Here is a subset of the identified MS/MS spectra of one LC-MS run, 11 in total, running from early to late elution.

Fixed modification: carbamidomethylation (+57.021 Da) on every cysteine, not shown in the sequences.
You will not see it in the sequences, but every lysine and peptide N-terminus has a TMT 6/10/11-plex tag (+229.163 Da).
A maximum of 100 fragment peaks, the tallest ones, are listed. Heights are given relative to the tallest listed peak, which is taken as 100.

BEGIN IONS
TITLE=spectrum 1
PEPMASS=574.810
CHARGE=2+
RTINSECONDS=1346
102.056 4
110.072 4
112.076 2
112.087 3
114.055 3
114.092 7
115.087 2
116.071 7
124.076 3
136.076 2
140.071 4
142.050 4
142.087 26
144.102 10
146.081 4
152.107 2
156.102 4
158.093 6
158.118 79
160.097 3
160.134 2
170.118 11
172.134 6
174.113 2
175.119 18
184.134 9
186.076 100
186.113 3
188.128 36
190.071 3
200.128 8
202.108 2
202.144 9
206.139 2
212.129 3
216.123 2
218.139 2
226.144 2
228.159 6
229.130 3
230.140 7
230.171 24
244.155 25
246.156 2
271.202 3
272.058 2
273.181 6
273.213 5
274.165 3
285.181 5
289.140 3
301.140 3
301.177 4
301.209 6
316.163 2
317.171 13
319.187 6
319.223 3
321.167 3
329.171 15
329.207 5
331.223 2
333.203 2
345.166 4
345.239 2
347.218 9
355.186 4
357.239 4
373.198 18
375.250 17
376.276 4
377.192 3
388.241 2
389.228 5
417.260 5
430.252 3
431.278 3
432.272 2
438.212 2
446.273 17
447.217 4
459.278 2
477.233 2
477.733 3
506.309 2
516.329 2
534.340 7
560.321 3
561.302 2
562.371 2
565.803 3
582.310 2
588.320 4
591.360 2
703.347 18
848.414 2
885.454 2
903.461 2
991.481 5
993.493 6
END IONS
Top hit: ASAEDLSAR
Confidence in the match: probable, 90%
Competing matches: none close
Annotation: y1+ at 175.119, y2+ at 246.156, y4+ at 446.273, y5+ at 561.302, y8+ at 848.414, b1+ at 301.209, b2+ at 388.241, b3+ at 459.278, b4+ at 588.320, b5+ at 703.347, b7+ at 903.461, y1-NH3+ at 158.093, y2-NH3+ at 229.130, y3-NH3+ at 316.163, b7-H2O+ at 885.454, a1+ at 273.213, a3+ at 431.278, a4+ at 560.321, precursor-H2O++ at 565.803, imm. E at 102.056, imm. R-NH3 at 112.087, whole tag at 230.171

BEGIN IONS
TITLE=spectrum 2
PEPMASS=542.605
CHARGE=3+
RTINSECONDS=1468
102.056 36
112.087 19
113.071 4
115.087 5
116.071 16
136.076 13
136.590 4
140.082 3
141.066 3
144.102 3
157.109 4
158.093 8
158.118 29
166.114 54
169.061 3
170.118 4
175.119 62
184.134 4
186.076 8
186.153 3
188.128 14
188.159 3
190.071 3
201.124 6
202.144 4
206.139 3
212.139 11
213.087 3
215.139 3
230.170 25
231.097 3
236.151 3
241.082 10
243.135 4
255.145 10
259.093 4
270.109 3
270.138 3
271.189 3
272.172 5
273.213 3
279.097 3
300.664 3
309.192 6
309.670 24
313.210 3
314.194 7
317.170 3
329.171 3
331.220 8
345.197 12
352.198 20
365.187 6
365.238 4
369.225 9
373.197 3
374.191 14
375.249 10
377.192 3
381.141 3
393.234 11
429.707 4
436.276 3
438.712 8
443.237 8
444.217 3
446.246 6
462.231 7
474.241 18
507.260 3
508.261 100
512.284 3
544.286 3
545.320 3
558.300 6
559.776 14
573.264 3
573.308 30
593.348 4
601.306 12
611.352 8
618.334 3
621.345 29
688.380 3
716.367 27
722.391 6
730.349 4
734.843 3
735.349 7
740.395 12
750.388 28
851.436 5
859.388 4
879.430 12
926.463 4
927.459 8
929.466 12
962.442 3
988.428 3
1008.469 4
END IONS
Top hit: YDIEEEGTERR
Confidence in the match: secure, 99%
Competing matches: none close
Annotation: y1+ at 175.119, y2+ at 331.220, y2++ at 166.114, y5+ at 618.334, y5++ at 309.670, y6++ at 374.191, y7++ at 438.712, y9++ at 559.776, b1+ at 393.234, b2+ at 508.261, b3+ at 621.345, b4+ at 750.388, b5+ at 879.430, b6+ at 1008.469, y1-H2O+ at 157.109, y1-NH3+ at 158.093, y2-H2O+ at 313.210, y2-NH3+ at 314.194, y3-NH3+ at 443.237, y4-NH3+ at 544.286, y5-NH3+ at 601.306, y5-H2O++ at 300.664, y6-NH3+ at 730.349, y6-H2O++ at 365.187, y7-NH3+ at 859.388, y7-H2O++ at 429.707, y8-NH3+ at 988.428, a1+ at 365.238, a3+ at 593.348, a4+ at 722.391, a5+ at 851.436, int TE-H2O at 213.087, int IE-CO at 215.139, int TE at 231.097, int EE-H2O at 241.082, int IE at 243.135, int EE at 259.093, int GTER at 444.217, imm. E at 102.056, imm. R-NH3 at 112.087, imm. Y at 136.076, whole tag at 230.170

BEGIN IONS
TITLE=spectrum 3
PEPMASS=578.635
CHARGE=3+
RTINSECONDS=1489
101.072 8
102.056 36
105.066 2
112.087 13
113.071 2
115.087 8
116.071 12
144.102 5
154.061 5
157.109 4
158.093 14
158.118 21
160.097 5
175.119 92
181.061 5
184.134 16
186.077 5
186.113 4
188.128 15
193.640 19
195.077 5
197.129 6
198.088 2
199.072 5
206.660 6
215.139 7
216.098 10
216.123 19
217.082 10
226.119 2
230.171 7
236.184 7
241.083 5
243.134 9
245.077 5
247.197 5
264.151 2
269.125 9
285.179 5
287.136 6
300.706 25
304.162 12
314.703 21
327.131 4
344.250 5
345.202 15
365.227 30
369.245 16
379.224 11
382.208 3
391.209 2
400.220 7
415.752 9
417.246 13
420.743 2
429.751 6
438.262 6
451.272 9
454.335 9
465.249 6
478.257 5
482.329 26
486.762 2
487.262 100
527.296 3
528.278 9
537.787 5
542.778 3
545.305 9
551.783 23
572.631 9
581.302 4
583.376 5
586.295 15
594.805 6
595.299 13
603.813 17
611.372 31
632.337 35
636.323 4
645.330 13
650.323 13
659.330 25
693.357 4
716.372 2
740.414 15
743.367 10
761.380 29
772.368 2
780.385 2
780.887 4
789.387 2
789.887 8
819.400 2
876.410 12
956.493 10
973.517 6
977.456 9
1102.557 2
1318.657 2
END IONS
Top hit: RLEETDESQLER
Confidence in the match: secure, 99%
Competing matches: none close
Annotation: y1+ at 175.119, y2+ at 304.162, y3+ at 417.246, y4+ at 545.305, y5+ at 632.337, y6+ at 761.380, y7+ at 876.410, y8+ at 977.456, b1++ at 193.640, b3++ at 314.703, b4++ at 379.224, b5++ at 429.751, b6+ at 973.517, b6++ at 487.262, b7+ at 1102.557, b7++ at 551.783, b8++ at 595.299, b9++ at 659.330, b11++ at 780.385, y1-H2O+ at 157.109, y1-NH3+ at 158.093, y2-NH3+ at 287.136, y3-NH3+ at 400.220, y4-H2O+ at 527.296, y4-NH3+ at 528.278, y4-H2O++ at 264.151, y6-H2O+ at 743.367, b2-NH3+ at 482.329, b3-NH3+ at 611.372, b4-NH3+ at 740.414, b5-H2O++ at 420.743, b6-NH3+ at 956.493, b6-H2O++ at 478.257, b7-H2O++ at 542.778, b8-H2O++ at 586.295, b9-H2O++ at 650.323, precursor-H2O+++ at 572.631, int SQ-H2O at 198.088, int TD-H2O at 199.072, int LE-CO at 215.139, int SQ at 216.098, int TD at 217.082, int LE at 243.134, int DE at 245.077, imm. Q at 101.072, imm. E at 102.056, imm. R-NH3 at 112.087, whole tag at 230.171

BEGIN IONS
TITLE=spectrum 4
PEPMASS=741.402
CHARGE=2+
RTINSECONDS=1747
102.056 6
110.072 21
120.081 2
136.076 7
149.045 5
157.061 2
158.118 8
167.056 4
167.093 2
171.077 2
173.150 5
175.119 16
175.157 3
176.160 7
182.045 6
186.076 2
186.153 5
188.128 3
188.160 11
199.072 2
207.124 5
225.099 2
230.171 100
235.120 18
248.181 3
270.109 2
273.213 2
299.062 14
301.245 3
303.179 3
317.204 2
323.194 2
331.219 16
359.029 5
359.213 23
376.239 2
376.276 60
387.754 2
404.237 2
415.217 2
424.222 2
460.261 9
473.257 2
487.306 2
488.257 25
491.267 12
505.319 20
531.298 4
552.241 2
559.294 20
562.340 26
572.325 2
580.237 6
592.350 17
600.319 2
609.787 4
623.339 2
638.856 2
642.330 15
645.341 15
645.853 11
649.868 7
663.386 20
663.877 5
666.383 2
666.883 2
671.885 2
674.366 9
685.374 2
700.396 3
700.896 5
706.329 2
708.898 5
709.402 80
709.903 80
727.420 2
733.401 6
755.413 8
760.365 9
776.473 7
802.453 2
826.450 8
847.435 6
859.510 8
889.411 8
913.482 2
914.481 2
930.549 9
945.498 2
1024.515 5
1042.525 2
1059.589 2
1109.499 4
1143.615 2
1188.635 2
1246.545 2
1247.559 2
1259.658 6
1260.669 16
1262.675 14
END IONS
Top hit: EEAM[+15.9949]LASEK
Confidence in the match: secure, 99%
Competing matches: none close
Annotation: y1+ at 376.276, y2+ at 505.319, y3+ at 592.350, y4+ at 663.386, y5+ at 776.473, b1+ at 359.213, b2+ at 488.257, b3+ at 559.294, b4+ at 706.329, y2-H2O+ at 487.306, y4-H2O++ at 323.194, y6-CH4SO+ at 859.510, y7-CH4SO+ at 930.549, y8-CH4SO+ at 1059.589, b4-CH4SO+ at 642.330, b5-CH4SO+ at 755.413, b6-CH4SO+ at 826.450, b7-CH4SO+ at 913.482, b8-CH4SO+ at 1042.525, a1+ at 331.219, a2+ at 460.261, a3+ at 531.298, precursor-CH4SO++ at 709.402, imm. E at 102.056, whole tag at 230.171, precursor-CH4SO++ M+1 at 709.903, b7-CH4SO+ M+1 at 914.481

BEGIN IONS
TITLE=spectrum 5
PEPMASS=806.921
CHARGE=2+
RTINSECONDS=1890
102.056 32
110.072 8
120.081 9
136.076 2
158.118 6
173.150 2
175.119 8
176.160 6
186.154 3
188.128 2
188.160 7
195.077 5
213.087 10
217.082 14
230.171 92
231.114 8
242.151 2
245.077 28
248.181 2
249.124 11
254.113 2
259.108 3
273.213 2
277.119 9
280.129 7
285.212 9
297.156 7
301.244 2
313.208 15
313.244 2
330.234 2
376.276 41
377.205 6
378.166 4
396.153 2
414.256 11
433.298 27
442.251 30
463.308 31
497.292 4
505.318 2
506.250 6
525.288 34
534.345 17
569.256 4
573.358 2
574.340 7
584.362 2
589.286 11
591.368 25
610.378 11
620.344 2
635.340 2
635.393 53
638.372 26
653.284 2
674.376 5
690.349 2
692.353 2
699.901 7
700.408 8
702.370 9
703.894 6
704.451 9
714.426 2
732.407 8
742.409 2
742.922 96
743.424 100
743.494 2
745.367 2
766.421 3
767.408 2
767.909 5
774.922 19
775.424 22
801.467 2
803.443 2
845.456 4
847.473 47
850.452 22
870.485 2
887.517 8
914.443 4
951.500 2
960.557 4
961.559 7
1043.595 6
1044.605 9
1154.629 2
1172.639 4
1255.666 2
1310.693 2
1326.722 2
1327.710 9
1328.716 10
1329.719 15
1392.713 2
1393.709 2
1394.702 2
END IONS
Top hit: M[+15.9949]EM[+15.9949]LPDTTGK
Confidence in the match: secure, 99%
Competing matches: none close
Annotation: y1+ at 376.276, y2+ at 433.298, y3+ at 534.345, y4+ at 635.393, y6+ at 847.473, y7+ at 960.557, b1+ at 377.205, b2+ at 506.250, b3+ at 653.284, y5-H2O+ at 732.407, y8-CH4SO+ at 1043.595, y9-CH4SO+ at 1172.639, b2-CH4SO+ at 442.251, b3-CH4SO+ at 589.286, b4-CH4SO+ at 702.370, precursor-CH4SO++ at 774.922, imm. E at 102.056, whole tag at 230.171, precursor-CH4SO++ M+1 at 775.424

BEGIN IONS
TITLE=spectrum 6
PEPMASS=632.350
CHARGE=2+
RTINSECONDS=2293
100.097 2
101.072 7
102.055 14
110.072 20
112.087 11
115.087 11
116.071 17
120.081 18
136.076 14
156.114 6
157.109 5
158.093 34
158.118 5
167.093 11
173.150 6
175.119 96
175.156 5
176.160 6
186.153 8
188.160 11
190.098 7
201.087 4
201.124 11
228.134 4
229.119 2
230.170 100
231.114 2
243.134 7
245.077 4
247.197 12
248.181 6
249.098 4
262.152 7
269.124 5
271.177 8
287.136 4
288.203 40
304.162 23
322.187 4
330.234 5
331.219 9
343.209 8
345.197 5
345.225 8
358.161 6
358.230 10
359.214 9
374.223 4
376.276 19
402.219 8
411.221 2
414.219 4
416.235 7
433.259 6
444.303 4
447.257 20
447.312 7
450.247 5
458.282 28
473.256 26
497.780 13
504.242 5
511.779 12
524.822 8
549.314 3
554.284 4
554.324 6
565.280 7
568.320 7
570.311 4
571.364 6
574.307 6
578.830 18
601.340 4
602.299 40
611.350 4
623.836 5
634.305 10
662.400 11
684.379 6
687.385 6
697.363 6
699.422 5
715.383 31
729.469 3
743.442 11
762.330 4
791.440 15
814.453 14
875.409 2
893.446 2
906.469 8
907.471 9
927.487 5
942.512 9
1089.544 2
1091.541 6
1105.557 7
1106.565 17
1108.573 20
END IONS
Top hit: QDEIVQFR
Confidence in the match: secure, 99%
Competing matches: none close
Annotation: y1+ at 175.119, y2+ at 322.187, y3+ at 450.247, y4+ at 549.314, y5+ at 662.400, y6+ at 791.440, y7+ at 906.469, b1+ at 358.230, b2+ at 473.256, b3+ at 602.299, b4+ at 715.383, b5+ at 814.453, b6+ at 942.512, y1-H2O+ at 157.109, y1-NH3+ at 158.093, a1+ at 330.234, a3+ at 574.307, a4+ at 687.385, precursor-NH3++ at 623.836, int DEI at 358.161, imm. Q at 101.072, imm. E at 102.055, imm. R-NH3 at 112.087, imm. F at 120.081, whole tag at 230.170, y7+ M+1 at 907.471

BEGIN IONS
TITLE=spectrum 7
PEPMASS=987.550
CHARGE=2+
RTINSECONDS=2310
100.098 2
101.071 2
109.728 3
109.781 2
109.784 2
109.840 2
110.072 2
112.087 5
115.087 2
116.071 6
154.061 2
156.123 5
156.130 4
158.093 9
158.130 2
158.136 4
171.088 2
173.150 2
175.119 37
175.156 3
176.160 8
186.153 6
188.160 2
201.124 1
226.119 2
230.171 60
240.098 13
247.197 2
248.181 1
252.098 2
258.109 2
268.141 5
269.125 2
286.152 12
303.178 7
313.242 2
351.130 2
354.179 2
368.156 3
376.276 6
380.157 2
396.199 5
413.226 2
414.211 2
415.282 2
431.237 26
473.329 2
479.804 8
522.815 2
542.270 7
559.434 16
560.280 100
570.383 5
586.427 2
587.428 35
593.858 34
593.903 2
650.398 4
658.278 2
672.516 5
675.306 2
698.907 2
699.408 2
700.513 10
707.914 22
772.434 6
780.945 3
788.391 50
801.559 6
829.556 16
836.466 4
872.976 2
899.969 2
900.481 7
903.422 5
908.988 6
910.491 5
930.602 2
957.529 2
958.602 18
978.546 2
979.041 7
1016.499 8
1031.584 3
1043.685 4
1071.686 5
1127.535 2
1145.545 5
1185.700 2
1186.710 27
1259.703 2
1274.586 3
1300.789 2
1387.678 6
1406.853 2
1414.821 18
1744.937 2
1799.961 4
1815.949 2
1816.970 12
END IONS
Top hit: KLEELDLDEQQR
Confidence in the match: secure, 99%
Competing matches: none close
Annotation: y1+ at 175.119, y2+ at 303.178, y3+ at 431.237, y4+ at 560.280, y5+ at 675.306, y6+ at 788.391, y7+ at 903.422, y8+ at 1016.499, y9+ at 1145.545, y10+ at 1274.586, y11+ at 1387.678, b1+ at 587.428, b2+ at 700.513, b3+ at 829.556, b4+ at 958.602, b5+ at 1071.686, b6+ at 1186.710, b6++ at 593.858, b7++ at 650.398, b8+ at 1414.821, b8++ at 707.914, b9++ at 772.434, b10++ at 836.466, y1-NH3+ at 158.093, y2-NH3+ at 286.152, y3-H2O+ at 413.226, y3-NH3+ at 414.211, y4-H2O+ at 542.270, y5-NH3+ at 658.278, y9-H2O+ at 1127.535, b8-H2O++ at 698.907, a1+ at 559.434, a2+ at 672.516, a3+ at 801.559, a4+ at 930.602, a5+ at 1043.685, precursor-H2O++ at 978.546, precursor-NH3++ at 979.041, int EQ-H2O at 240.098, int EQ at 258.109, imm. Q at 101.071, imm. R-NH3 at 112.087, whole tag at 230.171, b8-H2O++ M+1 at 699.408

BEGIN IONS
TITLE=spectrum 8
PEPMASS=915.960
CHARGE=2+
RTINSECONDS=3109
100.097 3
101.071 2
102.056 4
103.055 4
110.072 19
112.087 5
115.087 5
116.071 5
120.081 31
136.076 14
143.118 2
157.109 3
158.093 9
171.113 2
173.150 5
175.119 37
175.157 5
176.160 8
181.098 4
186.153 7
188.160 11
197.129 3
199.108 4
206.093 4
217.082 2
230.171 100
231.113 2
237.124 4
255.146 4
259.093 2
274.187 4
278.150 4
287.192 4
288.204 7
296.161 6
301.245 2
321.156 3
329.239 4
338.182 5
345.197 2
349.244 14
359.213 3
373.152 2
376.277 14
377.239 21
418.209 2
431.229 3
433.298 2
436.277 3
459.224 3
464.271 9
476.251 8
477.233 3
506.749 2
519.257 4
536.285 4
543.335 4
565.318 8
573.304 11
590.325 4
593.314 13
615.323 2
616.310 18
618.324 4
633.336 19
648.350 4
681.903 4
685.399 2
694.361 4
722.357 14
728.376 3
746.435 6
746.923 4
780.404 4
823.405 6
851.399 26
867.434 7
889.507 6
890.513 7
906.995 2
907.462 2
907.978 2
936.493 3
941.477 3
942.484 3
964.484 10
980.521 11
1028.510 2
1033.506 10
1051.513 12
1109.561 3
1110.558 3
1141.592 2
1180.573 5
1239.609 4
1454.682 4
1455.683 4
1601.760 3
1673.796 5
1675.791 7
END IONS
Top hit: FSEEEISFPPTYR
Confidence in the match: secure, 99%
Competing matches: none close
Annotation: y1+ at 175.119, y2+ at 338.182, y4+ at 536.285, y5+ at 633.336, y6+ at 780.404, y7+ at 867.434, y8+ at 980.521, y9+ at 1109.561, y12+ at 1454.682, b1+ at 377.239, b2+ at 464.271, b3+ at 593.314, b4+ at 722.357, b5+ at 851.399, b6+ at 964.484, b7+ at 1051.513, y1-H2O+ at 157.109, y1-NH3+ at 158.093, y2-NH3+ at 321.156, y4-NH3+ at 519.257, y5-H2O+ at 615.323, y5-NH3+ at 616.310, b7-H2O+ at 1033.506, b8-H2O+ at 1180.573, a1+ at 349.244, a2+ at 436.277, a3+ at 565.318, a4+ at 694.361, a5+ at 823.405, a6+ at 936.493, int PT-CO at 171.113, int PT-H2O at 181.098, int PT at 199.108, int SE at 217.082, int EE at 259.093, int PPT-H2O at 278.150, int PPT at 296.161, int PPTY at 459.224, int EISF at 477.233, imm. E at 102.056, imm. R-NH3 at 112.087, imm. F at 120.081, imm. Y at 136.076, whole tag at 230.171, y9+ M+1 at 1110.558, y12+ M+1 at 1455.683

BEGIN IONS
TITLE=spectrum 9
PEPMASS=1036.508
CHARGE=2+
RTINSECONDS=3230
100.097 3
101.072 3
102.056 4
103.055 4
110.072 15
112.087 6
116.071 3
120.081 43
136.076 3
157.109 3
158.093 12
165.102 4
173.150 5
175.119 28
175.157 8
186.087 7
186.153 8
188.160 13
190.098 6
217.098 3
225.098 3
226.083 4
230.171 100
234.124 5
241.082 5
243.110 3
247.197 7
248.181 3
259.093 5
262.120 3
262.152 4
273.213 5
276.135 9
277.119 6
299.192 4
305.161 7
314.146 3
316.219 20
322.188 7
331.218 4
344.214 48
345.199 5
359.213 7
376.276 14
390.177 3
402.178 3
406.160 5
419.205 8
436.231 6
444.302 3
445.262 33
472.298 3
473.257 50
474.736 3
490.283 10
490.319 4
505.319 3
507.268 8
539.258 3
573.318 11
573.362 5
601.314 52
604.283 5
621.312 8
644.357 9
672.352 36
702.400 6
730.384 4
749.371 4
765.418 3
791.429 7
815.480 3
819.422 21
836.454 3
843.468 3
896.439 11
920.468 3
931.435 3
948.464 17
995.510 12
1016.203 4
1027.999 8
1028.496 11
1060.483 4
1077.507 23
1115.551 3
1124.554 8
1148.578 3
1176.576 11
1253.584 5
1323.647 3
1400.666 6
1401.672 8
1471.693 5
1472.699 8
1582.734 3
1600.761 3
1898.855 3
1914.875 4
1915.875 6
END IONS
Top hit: NEQAFEEVFQNANFR
Confidence in the match: secure, 99%
Competing matches: none close
Annotation: y1+ at 175.119, y2+ at 322.188, y3+ at 436.231, y4+ at 507.268, y5+ at 621.312, y6+ at 749.371, y7+ at 896.439, y8+ at 995.510, y9+ at 1124.554, y10+ at 1253.584, y11+ at 1400.666, y12+ at 1471.693, b1+ at 344.214, b2+ at 473.257, b3+ at 601.314, b4+ at 672.352, b5+ at 819.422, b6+ at 948.464, b7+ at 1077.507, b8+ at 1176.576, b9+ at 1323.647, y1-H2O+ at 157.109, y1-NH3+ at 158.093, y2-NH3+ at 305.161, y3-NH3+ at 419.205, y5-NH3+ at 604.283, y13-NH3+ at 1582.734, b6-NH3+ at 931.435, b7-NH3+ at 1060.483, a1+ at 316.219, a2+ at 445.262, a3+ at 573.318, a4+ at 644.357, a5+ at 791.429, a6+ at 920.468, a8+ at 1148.578, precursor-NH3++ at 1027.999, int NA at 186.087, int NF-CO at 234.124, int EE-H2O at 241.082, int QN at 243.110, int EE at 259.093, int NF at 262.120, int FQ at 276.135, int FE at 277.119, int QNA at 314.146, int FQN at 390.177, int FEE at 406.160, imm. Q at 101.072, imm. E at 102.056, imm. R-NH3 at 112.087, imm. F at 120.081, whole tag at 230.171, precursor-NH3++ M+1 at 1028.496, y11+ M+1 at 1401.672, y12+ M+1 at 1472.699

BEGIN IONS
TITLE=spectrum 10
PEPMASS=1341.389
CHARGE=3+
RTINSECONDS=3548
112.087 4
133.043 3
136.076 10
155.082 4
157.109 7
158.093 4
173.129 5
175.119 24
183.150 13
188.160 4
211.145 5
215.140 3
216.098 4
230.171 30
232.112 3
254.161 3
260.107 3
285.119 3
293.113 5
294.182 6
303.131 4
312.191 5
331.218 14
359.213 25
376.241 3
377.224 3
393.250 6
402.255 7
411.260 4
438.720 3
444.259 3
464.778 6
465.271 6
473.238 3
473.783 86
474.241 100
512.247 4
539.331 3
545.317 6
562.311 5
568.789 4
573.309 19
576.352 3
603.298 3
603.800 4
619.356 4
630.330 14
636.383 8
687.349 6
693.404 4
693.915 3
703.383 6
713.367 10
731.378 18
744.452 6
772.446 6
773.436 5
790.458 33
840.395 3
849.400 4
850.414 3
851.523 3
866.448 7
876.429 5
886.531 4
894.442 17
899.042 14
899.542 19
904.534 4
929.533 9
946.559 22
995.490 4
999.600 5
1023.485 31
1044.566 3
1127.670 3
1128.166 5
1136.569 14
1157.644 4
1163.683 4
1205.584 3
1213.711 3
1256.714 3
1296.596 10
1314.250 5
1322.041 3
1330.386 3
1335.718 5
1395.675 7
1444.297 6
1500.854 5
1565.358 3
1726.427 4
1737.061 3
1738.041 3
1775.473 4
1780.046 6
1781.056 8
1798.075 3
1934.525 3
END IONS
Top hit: EDVGTYELCVSNTAGSITVPITVIVLDRPGPPGPIR
Confidence in the match: secure, 99%
Competing matches: none close
Annotation: y1+ at 175.119, y5+ at 539.331, y6+ at 636.383, y7+ at 693.404, y8+ at 790.458, y9+ at 946.559, y9++ at 473.783, y13++ at 693.915, y17++ at 899.042, y22++ at 1127.670, y24++ at 1213.711, y26++ at 1314.250, b1+ at 359.213, b2+ at 474.241, b3+ at 573.309, b4+ at 630.330, b5+ at 731.378, b6+ at 894.442, b7+ at 1023.485, b8+ at 1136.569, b9+ at 1296.596, b10+ at 1395.675, y1-H2O+ at 157.109, y1-NH3+ at 158.093, y6-NH3+ at 619.356, y8-NH3+ at 773.436, y9-NH3+ at 929.533, y9-NH3++ at 465.271, y10-NH3+ at 1044.566, y11-NH3+ at 1157.644, y12-NH3+ at 1256.714, y17-NH3+ at 1780.046, b5-H2O+ at 713.367, b6-H2O+ at 876.429, a1+ at 331.218, a3+ at 545.317, a5+ at 703.383, a6+ at 866.448, a7+ at 995.490, precursor-NH3+++ at 1335.718, int PG at 155.082, int PI-CO at 183.150, int PI at 211.145, int IT at 215.140, int NT at 216.098, int CV-CO at 232.112, int RP at 254.161, int CV at 260.107, int SNT-H2O at 285.119, int YE at 293.113, int PIT-H2O at 294.182, int SNT at 303.131, int PIT at 312.191, int ITVP at 411.260, imm. R-NH3 at 112.087, imm. C(cam) at 133.043, imm. Y at 136.076, whole tag at 230.171, y17++ M+1 at 899.542, y22++ M+1 at 1128.166, y17-NH3+ M+1 at 1781.056

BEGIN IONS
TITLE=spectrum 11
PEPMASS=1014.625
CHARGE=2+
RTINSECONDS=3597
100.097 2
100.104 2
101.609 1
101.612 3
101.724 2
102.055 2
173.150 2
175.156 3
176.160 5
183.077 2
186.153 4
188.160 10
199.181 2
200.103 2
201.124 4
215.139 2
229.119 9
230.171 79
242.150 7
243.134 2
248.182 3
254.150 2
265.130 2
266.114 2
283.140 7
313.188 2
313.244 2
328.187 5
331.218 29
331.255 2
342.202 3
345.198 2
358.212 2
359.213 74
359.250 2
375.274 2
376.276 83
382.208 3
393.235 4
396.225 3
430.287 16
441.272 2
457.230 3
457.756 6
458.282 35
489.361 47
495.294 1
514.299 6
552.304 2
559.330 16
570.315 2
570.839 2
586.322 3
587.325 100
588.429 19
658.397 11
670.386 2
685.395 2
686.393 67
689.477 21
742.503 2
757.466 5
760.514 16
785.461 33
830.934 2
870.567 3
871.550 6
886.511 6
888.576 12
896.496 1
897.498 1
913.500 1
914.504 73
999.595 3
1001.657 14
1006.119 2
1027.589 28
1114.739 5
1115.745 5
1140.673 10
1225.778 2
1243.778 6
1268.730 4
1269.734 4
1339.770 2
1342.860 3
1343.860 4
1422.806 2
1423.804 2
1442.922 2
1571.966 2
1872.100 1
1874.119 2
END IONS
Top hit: EVEVVEIIQATVIK
Confidence in the match: secure, 99%
Competing matches: none close
Annotation: y1+ at 376.276, y2+ at 489.361, y3+ at 588.429, y4+ at 689.477, y5+ at 760.514, y6+ at 888.576, y7+ at 1001.657, y8+ at 1114.739, y9+ at 1243.778, y10+ at 1342.860, b1+ at 359.213, b2+ at 458.282, b3+ at 587.325, b4+ at 686.393, b5+ at 785.461, b6+ at 914.504, b7+ at 1027.589, b8+ at 1140.673, b9+ at 1268.730, b10+ at 1339.770, y1-NH3+ at 359.250, y5-H2O+ at 742.503, y6-H2O+ at 870.567, y6-NH3+ at 871.550, y9-H2O+ at 1225.778, b6-H2O+ at 896.496, b11-H2O+ at 1422.806, a1+ at 331.218, a2+ at 430.287, a3+ at 559.330, a4+ at 658.397, a5+ at 757.466, a6+ at 886.511, a7+ at 999.595, int QA at 200.103, int TV at 201.124, int EI-CO at 215.139, int VE at 229.119, int IQ at 242.150, int EI at 243.134, int IQA at 313.188, int VEV at 328.187, int VEI at 342.202, int VVEI at 441.272, int EVVE at 457.230, imm. E at 102.055, whole tag at 230.171, b6-H2O+ M+1 at 897.498, y8+ M+1 at 1115.745, b9+ M+1 at 1269.734, y10+ M+1 at 1343.860, b11-H2O+ M+1 at 1423.804

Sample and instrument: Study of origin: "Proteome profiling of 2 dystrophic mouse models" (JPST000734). In terms of species, the sample is from Mus musculus. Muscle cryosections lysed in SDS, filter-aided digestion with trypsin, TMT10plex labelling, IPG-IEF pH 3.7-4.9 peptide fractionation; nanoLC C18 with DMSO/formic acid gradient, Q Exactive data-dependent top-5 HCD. The sample: strain: C57BL/6 background; material: tibialis anterior muscle; health: mixed: healthy and Duchenne muscular dystrophy models; multiplexed genotypes: wild type, mdx, mdx52 (3 mice each); fraction: IEF fraction 32. The proteins had been digested by trypsin. Mass spectrometer Q Exactive, fragmentation HCD.